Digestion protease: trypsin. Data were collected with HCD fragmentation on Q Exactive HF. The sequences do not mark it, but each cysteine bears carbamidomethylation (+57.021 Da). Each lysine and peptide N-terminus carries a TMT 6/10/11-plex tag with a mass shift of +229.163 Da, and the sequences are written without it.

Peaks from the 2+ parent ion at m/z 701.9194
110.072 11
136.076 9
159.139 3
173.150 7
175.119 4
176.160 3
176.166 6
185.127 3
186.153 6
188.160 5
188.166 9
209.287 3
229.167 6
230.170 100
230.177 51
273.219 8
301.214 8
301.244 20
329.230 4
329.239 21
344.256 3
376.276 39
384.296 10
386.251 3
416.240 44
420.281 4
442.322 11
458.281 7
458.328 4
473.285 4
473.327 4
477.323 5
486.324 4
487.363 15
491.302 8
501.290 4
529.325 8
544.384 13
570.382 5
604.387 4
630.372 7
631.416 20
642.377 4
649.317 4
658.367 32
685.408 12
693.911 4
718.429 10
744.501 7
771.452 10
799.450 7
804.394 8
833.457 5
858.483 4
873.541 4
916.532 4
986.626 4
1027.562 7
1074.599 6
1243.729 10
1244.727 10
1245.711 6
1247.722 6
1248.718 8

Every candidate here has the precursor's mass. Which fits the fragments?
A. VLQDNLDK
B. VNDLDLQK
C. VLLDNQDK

Answer: A (VLQDNLDK).

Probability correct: 0.99
Interpreted peaks: [(376.28, "y1"), (491.30, "y2"), (604.39, "y3"), (718.43, "y4"), (833.46, "y5"), (1074.60, "y7"), (329.24, "b1"), (442.32, "b2"), (570.38, "b3"), (685.41, "b4"), (799.45, "b5"), (1027.56, "b7"), (301.24, "a1"), (771.45, "a5"), (230.17, "cleaved tag")]